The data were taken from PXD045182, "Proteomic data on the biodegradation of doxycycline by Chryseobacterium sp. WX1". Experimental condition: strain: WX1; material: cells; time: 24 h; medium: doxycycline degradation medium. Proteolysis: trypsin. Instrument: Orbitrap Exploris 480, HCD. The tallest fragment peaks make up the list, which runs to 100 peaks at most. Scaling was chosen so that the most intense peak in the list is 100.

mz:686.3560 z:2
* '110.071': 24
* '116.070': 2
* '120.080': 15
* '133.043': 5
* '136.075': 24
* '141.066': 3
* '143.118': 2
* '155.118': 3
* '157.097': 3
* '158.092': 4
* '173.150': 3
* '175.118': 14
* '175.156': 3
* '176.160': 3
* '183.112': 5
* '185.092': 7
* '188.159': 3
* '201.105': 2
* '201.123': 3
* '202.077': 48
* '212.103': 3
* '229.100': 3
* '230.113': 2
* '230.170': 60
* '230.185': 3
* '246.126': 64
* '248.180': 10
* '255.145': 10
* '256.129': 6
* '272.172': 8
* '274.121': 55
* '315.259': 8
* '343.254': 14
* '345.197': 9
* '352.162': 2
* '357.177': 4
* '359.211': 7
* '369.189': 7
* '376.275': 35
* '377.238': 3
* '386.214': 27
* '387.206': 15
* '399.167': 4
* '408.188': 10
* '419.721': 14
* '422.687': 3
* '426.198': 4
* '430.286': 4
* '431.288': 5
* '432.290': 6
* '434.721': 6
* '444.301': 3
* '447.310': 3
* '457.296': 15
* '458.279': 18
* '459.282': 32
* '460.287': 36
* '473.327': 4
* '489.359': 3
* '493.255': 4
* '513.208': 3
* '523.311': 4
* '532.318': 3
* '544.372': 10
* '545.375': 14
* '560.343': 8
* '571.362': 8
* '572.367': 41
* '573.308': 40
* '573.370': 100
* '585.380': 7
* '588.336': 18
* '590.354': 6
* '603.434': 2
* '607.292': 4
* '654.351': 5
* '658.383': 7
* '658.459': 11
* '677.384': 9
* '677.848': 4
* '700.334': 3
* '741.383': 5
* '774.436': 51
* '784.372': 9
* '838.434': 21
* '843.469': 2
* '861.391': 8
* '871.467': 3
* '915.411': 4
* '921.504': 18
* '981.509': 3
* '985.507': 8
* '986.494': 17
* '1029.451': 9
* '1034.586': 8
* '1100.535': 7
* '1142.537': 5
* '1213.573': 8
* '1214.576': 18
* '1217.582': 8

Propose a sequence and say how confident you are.
  [TMT6plex]-LNMPWDNPR, almost certain, 99%

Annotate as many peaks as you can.
158.09  y1-NH3
175.12  y1
230.17  intact tag
255.15  y2-NH3
272.17  y2
315.26  a1
343.25  b1
369.19  y3-NH3
386.21  y3
457.30  b2
560.34  a3
588.34  b3
784.37  y6
843.47  a5
871.47  b5
915.41  y7
986.49  b6
1029.45  y8
1100.54  b7